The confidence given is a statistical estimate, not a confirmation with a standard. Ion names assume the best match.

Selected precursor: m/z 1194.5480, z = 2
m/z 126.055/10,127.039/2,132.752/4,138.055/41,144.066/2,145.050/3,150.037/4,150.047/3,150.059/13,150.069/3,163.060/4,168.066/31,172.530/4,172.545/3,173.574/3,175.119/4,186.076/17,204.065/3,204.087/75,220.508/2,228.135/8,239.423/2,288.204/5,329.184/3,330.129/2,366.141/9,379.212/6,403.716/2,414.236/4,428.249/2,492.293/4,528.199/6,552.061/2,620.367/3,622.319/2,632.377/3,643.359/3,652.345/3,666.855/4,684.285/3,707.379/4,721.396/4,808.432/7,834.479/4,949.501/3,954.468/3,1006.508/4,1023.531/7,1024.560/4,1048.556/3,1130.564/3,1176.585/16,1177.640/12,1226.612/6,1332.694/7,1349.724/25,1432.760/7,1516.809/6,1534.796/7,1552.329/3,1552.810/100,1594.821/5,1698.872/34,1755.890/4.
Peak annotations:
- 175.119: y1 +R
- 379.212: y3 +GF
- 492.293: y4 +L
- 707.379: y6 +SQ
- 808.432: y7 +T
- 1023.531: y9 +TN
- 228.135: b3 +GVA
- 428.249: b5 +VT
- 1006.508: y9-NH3
- 1176.585: y11-NH3
- 138.055: HexNAc fragment oxonium
- 144.066: HexNAc fragment oxonium
- 168.066: HexNAc-2H2O oxonium
- 186.076: HexNAc-H2O oxonium
- 204.087: HexNAc oxonium
- 366.141: HexHexNAc oxonium
- 528.199: Hex2HexNAc oxonium
- 1349.724: Y0
- 1552.810: Y1
- 1698.872: Y1+Fuc
- 1755.890: Y2
- 329.184: SQL internal
Candidate peptides: {"GVAVTN(HexNAc2Hex3Fuc1)TSQLGFR": 0.90}
PTMs: an N-glycan of composition HexNAc2Hex3Fuc1 on N6 | Formula: C98H162N20O48 | Monoisotopic mass: 2387.0850 Da | Error: -1.5 ppm | Bond coverage: 8 of 12 | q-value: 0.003 | From protein: P2X purinoceptor 4 (P2rx4, Q9JJX6) | Position in protein: 70-82 | Organism: Mus musculus | Observed mass: 2387.081 Da | Order taken from the database: G1-A3, S8-Q9, G11-F12

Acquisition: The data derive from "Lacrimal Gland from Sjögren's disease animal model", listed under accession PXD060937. The specimen is from Mus musculus. The sample: material: lacrimal gland; strain: NOR/LtJ (NOD-derived); health: Sjögren's disease model (dry eye); time: 38 weeks of age; extract: urea lysate, S-Trap tryptic digest. The proteins were cleaved with trypsin. The measurements used Orbitrap Fusion ETD as the mass spectrometer and HCD for fragmentation.